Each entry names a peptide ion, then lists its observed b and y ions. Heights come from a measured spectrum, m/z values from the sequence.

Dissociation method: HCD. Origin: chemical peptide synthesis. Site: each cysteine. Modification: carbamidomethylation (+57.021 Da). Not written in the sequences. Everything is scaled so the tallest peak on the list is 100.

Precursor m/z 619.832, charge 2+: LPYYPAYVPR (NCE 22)
BEGIN PEAKS
175.119  1 = y1,
211.144  16 = b2,
272.172  4 = y2,
351.700  17 = y6++,
371.240  2 = y3,
374.207  18 = b3,
433.232  5 = y7++,
514.764  4 = y8++,
534.303  2 = y4,
537.271  34 = b4,
563.290  98 = y9++,
605.341  4 = y5,
634.324  1 = b5,
702.393  100 = y6,
705.361  1 = b6,
865.457  22 = y7,
868.424  1 = b7,
967.492  2 = b8,
1028.520  30 = y8,
1125.573  3 = y9
END PEAKS

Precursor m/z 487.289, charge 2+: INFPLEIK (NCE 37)
BEGIN PEAKS
147.113  26 = y1,
228.134  82 = b2,
260.197  43 = y2,
300.192  12 = y5++,
375.203  4 = b3,
389.239  24 = y3,
472.255  2 = b4,
502.324  21 = y4,
599.376  100 = y5,
714.382  2 = b6,
746.445  32 = y6,
860.488  16 = y7
END PEAKS

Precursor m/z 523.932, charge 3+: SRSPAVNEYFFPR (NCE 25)
BEGIN PEAKS
175.119  3 = y1,
244.140  1 = b2,
250.135  2 = b5++,
272.172  19 = y2,
283.658  6 = y4++,
299.669  4 = b6++,
356.690  8 = b7++,
365.190  9 = y5++,
419.240  47 = y3,
421.212  24 = b8++,
486.732  5 = y7++,
499.262  47 = b5,
502.743  6 = b9++,
566.309  100 = y4,
576.278  4 = b10++,
598.331  47 = b6,
712.374  21 = b7,
729.372  56 = y5,
841.416  40 = b8,
858.414  21 = y6,
972.457  13 = y7,
1004.480  8 = b9
END PEAKS

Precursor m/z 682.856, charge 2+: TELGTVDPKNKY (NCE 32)
BEGIN PEAKS
182.081  3 = y1,
231.098  95 = b2,
310.176  6 = y2,
344.182  10 = b3,
401.203  3 = b4,
424.219  10 = y3,
482.759  3 = y8++,
502.251  4 = b5,
511.269  8 = y9++,
552.314  5 = y4,
567.811  20 = y10++,
601.319  3 = b6,
632.333  12 = y11++,
649.367  100 = y5,
716.346  4 = b7,
764.394  18 = y6,
863.462  11 = y7,
941.494  2 = b9,
964.510  9 = y8,
1021.531  35 = y9,
1134.615  20 = y10
END PEAKS

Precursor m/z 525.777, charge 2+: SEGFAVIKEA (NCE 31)
BEGIN PEAKS
217.082  100 = b2,
219.098  4 = y2,
274.103  63 = b3,
347.193  87 = y3,
421.172  7 = b4,
460.277  52 = y4,
492.209  8 = b5,
559.345  24 = y5,
591.277  5 = b6,
630.382  45 = y6,
704.361  2 = b7,
777.451  8 = y7,
834.472  51 = y8,
961.499  2 = b9,
963.515  1 = y9
END PEAKS

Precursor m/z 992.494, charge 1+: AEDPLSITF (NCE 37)
BEGIN PEAKS
166.086  8 = y1,
201.087  39 = b2,
267.134  31 = y2,
316.114  100 = b3,
413.167  27 = b4,
526.251  10 = b5,
613.283  17 = b6,
677.387  2 = y6,
726.367  2 = b7
END PEAKS